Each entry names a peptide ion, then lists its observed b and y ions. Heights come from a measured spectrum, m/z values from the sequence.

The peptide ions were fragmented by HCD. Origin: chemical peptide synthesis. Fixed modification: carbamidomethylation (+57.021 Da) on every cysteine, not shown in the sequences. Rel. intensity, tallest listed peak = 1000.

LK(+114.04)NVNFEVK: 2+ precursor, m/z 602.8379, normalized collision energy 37
* 147.113 -> 580 y1
* 246.181 -> 580 y2
* 356.229 -> 110 b2
* 375.224 -> 170 y3
* 470.272 -> 110 b3
* 522.292 -> 310 y4
* 546.296 -> 80 y8²⁺
* 569.341 -> 80 b4
* 636.335 -> 410 y5
* 683.383 -> 80 b5
* 735.404 -> 330 y6
* 849.446 -> 1000 y7
* 959.495 -> 70 b7
* 1091.584 -> 160 y8

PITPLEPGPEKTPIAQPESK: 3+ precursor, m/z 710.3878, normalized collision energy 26
* 147.113 -> 27 y1
* 211.144 -> 432 b2
* 234.145 -> 54 y2
* 312.192 -> 514 b3
* 435.240 -> 81 y8²⁺
* 460.240 -> 135 y4
* 485.764 -> 54 y9²⁺
* 630.845 -> 81 b12²⁺
* 651.371 -> 108 b6
* 659.336 -> 54 y6
* 739.896 -> 378 y14²⁺
* 869.473 -> 243 y8
* 909.486 -> 1000 y17²⁺
* 960.010 -> 1000 y18²⁺
* 970.520 -> 54 y9
* 1016.552 -> 108 y19²⁺

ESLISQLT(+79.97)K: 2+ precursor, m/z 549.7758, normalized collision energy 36
* 147.113 -> 140 y1
* 217.082 -> 220 b2
* 328.127 -> 80 y2
* 330.166 -> 110 b3
* 441.211 -> 60 y3
* 569.269 -> 30 y4
* 656.302 -> 1000 y5
* 769.386 -> 340 y6
* 882.470 -> 80 y7
* 969.502 -> 40 y8

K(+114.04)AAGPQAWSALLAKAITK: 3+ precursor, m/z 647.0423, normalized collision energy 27
* 147.113 -> 80 y1
* 248.160 -> 130 y2
* 314.182 -> 270 b2
* 334.180 -> 60 b6²⁺
* 369.698 -> 60 b7²⁺
* 372.753 -> 50 y7²⁺
* 385.219 -> 220 b3
* 429.295 -> 60 y8²⁺
* 432.282 -> 80 y4
* 442.241 -> 60 b4
* 462.738 -> 90 b8²⁺
* 464.813 -> 60 y9²⁺
* 506.254 -> 90 b9²⁺
* 508.329 -> 90 y10²⁺
* 539.294 -> 20 b5
* 541.773 -> 90 b10²⁺
* 560.377 -> 90 y5
* 598.315 -> 80 b11²⁺
* 601.369 -> 90 y11²⁺
* 631.414 -> 280 y6
* 636.887 -> 70 y12²⁺
* 654.857 -> 50 b12²⁺
* 667.352 -> 80 b6
* 738.389 -> 400 b7
* 744.498 -> 310 y7
* 749.443 -> 150 y14²⁺
* 777.954 -> 390 y15²⁺
* 789.941 -> 60 b15²⁺
* 813.472 -> 1000 y16²⁺
* 846.483 -> 70 b16²⁺
* 848.991 -> 190 y17²⁺
* 857.582 -> 160 y8
* 897.007 -> 70 b17²⁺
* 924.469 -> 70 b8
* 928.619 -> 170 y9
* 1015.651 -> 270 y10
* 1082.538 -> 100 b10
* 1201.730 -> 90 y11

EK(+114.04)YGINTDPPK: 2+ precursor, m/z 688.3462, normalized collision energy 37
* 147.113 -> 60 y1
* 244.166 -> 330 y2
* 341.218 -> 1000 y3
* 372.188 -> 50 b2
* 456.245 -> 20 y4
* 535.251 -> 40 b3
* 557.293 -> 10 y5
* 671.336 -> 50 y6
* 784.420 -> 20 y7
* 841.441 -> 100 y8
* 1004.505 -> 100 y9

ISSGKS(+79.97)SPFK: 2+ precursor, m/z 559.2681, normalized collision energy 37
* 147.113 -> 1000 y1
* 201.123 -> 340 b2
* 294.181 -> 180 y2
* 391.234 -> 330 y3
* 415.694 -> 90 y7²⁺
* 459.210 -> 210 y8²⁺
* 478.266 -> 430 y4
* 502.726 -> 280 y9²⁺
* 830.381 -> 60 y7
* 917.413 -> 80 y8
* 1004.445 -> 80 y9

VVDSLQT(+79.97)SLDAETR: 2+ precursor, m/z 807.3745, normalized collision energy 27
* 175.119 -> 560 y1
* 199.144 -> 480 b2
* 276.167 -> 530 y2
* 314.171 -> 330 b3
* 401.203 -> 480 b4
* 405.209 -> 400 y3
* 476.246 -> 570 y4
* 514.287 -> 430 b5
* 591.273 -> 1000 y5
* 642.346 -> 260 b6
* 650.793 -> 230 y11²⁺
* 704.357 -> 870 y6
* 708.306 -> 190 y12²⁺
* 791.389 -> 810 y7
* 972.403 -> 460 y8
* 1213.546 -> 320 y10
* 1300.578 -> 530 y11
* 1415.605 -> 510 y12

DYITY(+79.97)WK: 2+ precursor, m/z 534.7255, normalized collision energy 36
* 147.113 -> 350 y1
* 279.098 -> 370 b2
* 333.192 -> 640 y2
* 576.222 -> 470 y3
* 677.269 -> 1000 y4
* 790.354 -> 640 y5

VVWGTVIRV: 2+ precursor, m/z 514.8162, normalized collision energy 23
* 199.144 -> 540 b2
* 274.187 -> 40 y2
* 385.223 -> 80 b3
* 387.271 -> 70 y3
* 415.748 -> 770 y7²⁺
* 442.245 -> 50 b4
* 456.277 -> 50 b8²⁺
* 465.282 -> 70 y8²⁺
* 486.340 -> 70 y4
* 543.293 -> 20 b5
* 587.388 -> 130 y5
* 642.361 -> 10 b6
* 644.409 -> 410 y6
* 830.488 -> 1000 y7
* 929.557 -> 30 y8

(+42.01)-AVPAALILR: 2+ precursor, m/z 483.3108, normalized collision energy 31
* 175.119 -> 20 y1
* 213.123 -> 40 b2
* 288.203 -> 20 y2
* 377.253 -> 1000 y7²⁺
* 401.287 -> 40 y3
* 426.787 -> 20 y8²⁺
* 514.371 -> 50 y4
* 585.408 -> 170 y5
* 656.445 -> 150 y6
* 753.498 -> 420 y7

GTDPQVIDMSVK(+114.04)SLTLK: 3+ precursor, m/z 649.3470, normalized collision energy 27
* 147.113 -> 80 y1
* 159.076 -> 110 b2
* 260.197 -> 60 y2
* 274.103 -> 60 b3
* 361.245 -> 70 y3
* 371.156 -> 20 b4
* 402.253 -> 50 y6²⁺
* 451.787 -> 70 y7²⁺
* 474.329 -> 30 y4
* 495.303 -> 90 y8²⁺
* 560.823 -> 110 y9²⁺
* 561.361 -> 160 y5
* 598.283 -> 70 b6
* 618.337 -> 100 y10²⁺
* 674.879 -> 140 y11²⁺
* 693.340 -> 20 b12²⁺
* 711.367 -> 20 b7
* 724.413 -> 100 y12²⁺
* 788.442 -> 60 y13²⁺
* 803.499 -> 210 y6
* 836.969 -> 1000 y14²⁺
* 894.482 -> 220 y15²⁺
* 902.567 -> 80 y7
* 989.599 -> 100 y8
* 1120.639 -> 70 y9
* 1235.666 -> 100 y10
* 1348.750 -> 90 y11
* 1447.819 -> 40 y12

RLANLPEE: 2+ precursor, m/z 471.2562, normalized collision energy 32
* 148.060 -> 260 y1
* 270.192 -> 20 b2
* 277.103 -> 40 y2
* 374.156 -> 380 y3
* 455.272 -> 520 b4
* 568.357 -> 1000 b5
* 794.452 -> 250 b7